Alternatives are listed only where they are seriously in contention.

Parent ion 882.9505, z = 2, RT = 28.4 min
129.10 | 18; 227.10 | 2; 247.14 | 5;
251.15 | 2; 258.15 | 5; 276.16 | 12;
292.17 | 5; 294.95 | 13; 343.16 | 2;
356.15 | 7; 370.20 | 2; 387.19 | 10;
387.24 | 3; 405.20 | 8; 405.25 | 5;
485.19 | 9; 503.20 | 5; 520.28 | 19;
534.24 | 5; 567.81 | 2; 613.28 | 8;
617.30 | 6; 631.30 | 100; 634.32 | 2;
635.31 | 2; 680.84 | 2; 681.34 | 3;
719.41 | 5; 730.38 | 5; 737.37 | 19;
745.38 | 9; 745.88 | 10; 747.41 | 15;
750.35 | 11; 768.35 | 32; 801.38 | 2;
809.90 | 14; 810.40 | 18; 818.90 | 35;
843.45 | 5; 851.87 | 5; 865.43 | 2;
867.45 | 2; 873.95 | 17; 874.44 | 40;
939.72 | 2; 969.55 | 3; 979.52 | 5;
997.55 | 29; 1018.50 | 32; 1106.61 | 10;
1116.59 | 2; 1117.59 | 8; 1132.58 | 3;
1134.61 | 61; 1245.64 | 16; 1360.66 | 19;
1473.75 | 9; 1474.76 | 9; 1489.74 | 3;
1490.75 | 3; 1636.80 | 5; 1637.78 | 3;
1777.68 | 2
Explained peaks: 276.16 = y2, 405.20 = y3, 534.24 = y4, 631.30 = y5, 768.35 = y6, 1018.50 = y8, 1245.64 = y10, 1360.66 = y11, 680.84 = y11(2+), 1473.75 = y12, 737.37 = y12(2+), 1636.80 = y13, 818.90 = y13(2+), 292.17 = b2, 405.25 = b3, 520.28 = b4, 634.32 = b5, 747.41 = b6, 997.55 = b8, 1134.61 = b9, 567.81 = b9(2+), 1489.74 = b12, 745.38 = b12(2+), 809.90 = b13(2+), 129.10 = y1-18, 258.15 = y2-18, 387.19 = y3-18, 613.28 = y5-18, 750.35 = y6-18, 810.40 = y13-17(2+), 387.24 = b3-18, 617.30 = b5-17, 730.38 = b6-17, 867.45 = b7-17, 1116.59 = b9-18, 1117.59 = b9-17, 801.38 = b13-17(2+), 719.41 = a6, 969.55 = a8, 1106.61 = a9, 873.95 = prec-18(2+), 874.44 = prec-17(2+), 227.10 = internal PE, 251.15 = internal IH, 343.16 = internal LDN, 356.15 = internal PEE, 485.19 = internal PEEE, 681.34 = y11(2+) iso1, 745.88 = b12(2+) iso1, 1474.76 = y12 iso1, 1490.75 = b12 iso1
ID: KYLDNIHLHPEEEK
How sure: very strong
Calculated mass: 1763.8842 Da
Mass error: +1.2 ppm
Matched intensity: 93%
Backbone bonds with an ion: 12 of 13
Protein match: UBX domain-containing protein 6 (UBXN6, Q9BZV1)
Protein positions: 180-193
Taxon: Homo sapiens
Stretches of unproven order: H7-L8

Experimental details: The sample analysed here came from Homo sapiens. The fragments were produced by HCD.